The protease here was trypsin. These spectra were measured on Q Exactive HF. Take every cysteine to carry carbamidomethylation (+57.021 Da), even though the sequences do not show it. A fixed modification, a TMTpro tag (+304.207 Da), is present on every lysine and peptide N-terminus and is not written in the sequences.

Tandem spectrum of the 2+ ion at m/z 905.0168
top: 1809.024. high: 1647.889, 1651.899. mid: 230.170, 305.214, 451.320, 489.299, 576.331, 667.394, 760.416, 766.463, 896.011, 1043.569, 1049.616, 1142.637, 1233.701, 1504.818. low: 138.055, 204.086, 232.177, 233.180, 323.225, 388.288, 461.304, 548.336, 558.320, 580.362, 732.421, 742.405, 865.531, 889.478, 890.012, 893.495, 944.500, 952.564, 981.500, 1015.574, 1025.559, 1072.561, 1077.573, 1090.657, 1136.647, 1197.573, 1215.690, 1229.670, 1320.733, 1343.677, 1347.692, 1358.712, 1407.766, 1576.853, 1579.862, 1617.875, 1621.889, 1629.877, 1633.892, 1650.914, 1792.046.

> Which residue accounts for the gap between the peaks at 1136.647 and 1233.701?
Observed 97.054, residue mass 97.053, matched to proline (P).

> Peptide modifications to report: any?
The answer is no.

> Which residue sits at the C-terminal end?
Lysine, i.e. K.

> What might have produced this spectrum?
1) PSSPSPSVVSEK (prob. 0.99)

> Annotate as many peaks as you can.
  1809.024 p
  1233.701 y9
  1049.616 y7
  576.331 b3
  667.394 y3
  760.416 b5
  766.463 y4
  1142.637 b9
  451.320 y1
  1043.569 b8
  305.214 whole tag
  489.299 b2
  896.011 p-H2O 2+
  548.336 a3
  1320.733 y10
  1358.712 b11
  558.320 b3-H2O
  944.500 b7
  580.362 y2
  1136.647 y8
  865.531 y5
  1015.574 a8
  732.421 a5
  1229.670 b10
  1407.766 y11
  1025.559 b8-H2O
  1215.690 y9-H2O
  461.304 a2
  742.405 b5-H2O
  952.564 y6

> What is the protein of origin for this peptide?
Calcium-dependent secretion activator 1 (Cadps, Q62717), residues 87 to 98.